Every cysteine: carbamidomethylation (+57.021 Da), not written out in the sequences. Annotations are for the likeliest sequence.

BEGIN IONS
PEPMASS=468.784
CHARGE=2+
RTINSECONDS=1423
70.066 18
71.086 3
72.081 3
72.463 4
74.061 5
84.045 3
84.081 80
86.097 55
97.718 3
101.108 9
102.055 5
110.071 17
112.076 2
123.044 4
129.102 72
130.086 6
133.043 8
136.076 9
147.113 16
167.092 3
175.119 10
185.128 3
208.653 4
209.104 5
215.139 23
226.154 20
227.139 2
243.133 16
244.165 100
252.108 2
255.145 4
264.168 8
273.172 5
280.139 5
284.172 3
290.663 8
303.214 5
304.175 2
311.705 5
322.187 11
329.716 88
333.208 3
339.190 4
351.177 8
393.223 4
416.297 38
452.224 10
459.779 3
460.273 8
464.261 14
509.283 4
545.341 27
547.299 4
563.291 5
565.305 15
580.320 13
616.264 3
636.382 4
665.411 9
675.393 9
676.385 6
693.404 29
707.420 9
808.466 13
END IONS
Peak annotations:
70.066,P immonium
74.061,T immonium
84.081,K-17 immonium
86.097,L/I immonium
101.108,a(1)
110.071,H immonium
129.102,y(1)-18
130.086,y(1)-17
147.113,y(1)
226.154,y(2)-18
227.139,y(2)-17
244.165,y(2)
255.145,b(5)^2
280.139,int. AAH
290.663,b(6)^2
322.187,int. HAI
351.177,int. AAHA
393.223,int. AHAI
459.779,precursor-18^2
460.273,precursor-17^2
509.283,b(5)
563.291,b(6)-17
580.320,b(6)
636.382,y(6)
665.411,a(7)
675.393,b(7)-18
693.404,b(7)
707.420,y(7)
808.466,y(8)
Rank 1: KTAAHAIPK
Match probability: 99%
Close rivals: n/a
Modifications: none | Theoretical neutral mass: 935.5553 Da | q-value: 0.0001

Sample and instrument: Species of origin: Drosophila melanogaster. Recorded for this sample: material: whole adult flies; extract: anti-GFP immunoprecipitate. Digestion: trypsin. Acquired on Q Exactive.